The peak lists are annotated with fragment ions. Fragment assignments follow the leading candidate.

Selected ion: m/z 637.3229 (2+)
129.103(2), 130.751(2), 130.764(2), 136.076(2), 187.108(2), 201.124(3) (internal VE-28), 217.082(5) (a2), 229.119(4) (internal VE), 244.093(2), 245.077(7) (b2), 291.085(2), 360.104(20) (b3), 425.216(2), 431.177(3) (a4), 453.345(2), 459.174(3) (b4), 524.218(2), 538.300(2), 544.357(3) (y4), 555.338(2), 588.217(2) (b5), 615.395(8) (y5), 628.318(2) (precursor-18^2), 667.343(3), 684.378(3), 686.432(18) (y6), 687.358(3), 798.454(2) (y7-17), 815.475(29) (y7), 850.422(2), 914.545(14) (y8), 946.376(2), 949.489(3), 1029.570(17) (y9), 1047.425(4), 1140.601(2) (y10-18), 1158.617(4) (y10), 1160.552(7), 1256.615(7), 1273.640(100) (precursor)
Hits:
1. DEDVEAAQRKL	99%
Monoisotopic mass: 1272.6310 Da; Intensity explained: 82%; Order taken from the database: Q8-L11

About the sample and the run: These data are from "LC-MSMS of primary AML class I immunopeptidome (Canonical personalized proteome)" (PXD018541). The sample material stems from Homo sapiens. Sample conditions: material: xenograft tumor from NSG mouse; clinical group: acute myeloid leukemia; extract: MHC class I peptides. Digestion protocol: none (no protease). Instrument: Q Exactive HF.